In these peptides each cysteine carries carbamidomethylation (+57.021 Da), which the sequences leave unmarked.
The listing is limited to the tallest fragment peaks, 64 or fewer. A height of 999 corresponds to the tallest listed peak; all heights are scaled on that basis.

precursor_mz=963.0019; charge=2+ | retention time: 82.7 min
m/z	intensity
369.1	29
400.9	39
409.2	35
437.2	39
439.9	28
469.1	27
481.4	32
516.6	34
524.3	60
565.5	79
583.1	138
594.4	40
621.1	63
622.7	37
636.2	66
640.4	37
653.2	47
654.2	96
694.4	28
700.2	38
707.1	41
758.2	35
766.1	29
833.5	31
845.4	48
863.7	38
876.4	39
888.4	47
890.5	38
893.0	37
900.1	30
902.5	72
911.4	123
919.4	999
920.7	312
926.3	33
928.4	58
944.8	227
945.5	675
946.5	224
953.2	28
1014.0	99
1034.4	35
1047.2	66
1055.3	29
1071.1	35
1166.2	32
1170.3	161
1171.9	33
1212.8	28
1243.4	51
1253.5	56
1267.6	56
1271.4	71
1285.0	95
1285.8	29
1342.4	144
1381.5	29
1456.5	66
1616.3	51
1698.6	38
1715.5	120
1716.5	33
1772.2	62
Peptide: VSQLLVDGVCTVANCVGK(+6.02)
Certainty: medium, 80%
Not ruled out: another sequence or form (very low, 20%)
Measured neutral mass: 1923.989 Da
Interpreted peaks: 469.1 = y4, 583.1 = y5, 654.2 = y6, 1014.0 = y9, 1170.3 = y11, 911.4 = b9, 1271.4 = b12, 1342.4 = b13, 1456.5 = b14, 1715.5 = b16, 1253.5 = b12-H2O, 1698.6 = b16-NH3, 1716.5 = b16 iso1

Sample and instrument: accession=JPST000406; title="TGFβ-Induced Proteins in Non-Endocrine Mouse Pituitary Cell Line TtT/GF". Species sampled: Mus musculus. The sample: strain: TtT/GF; material: cultured cells; silac mix: vehicle (light) and SB431542 TGFβ receptor I inhibitor (heavy); fraction: fraction 10. For digestion, trypsin was used. Run on LTQ Orbitrap. Fragment tolerance: 0.5 m/z.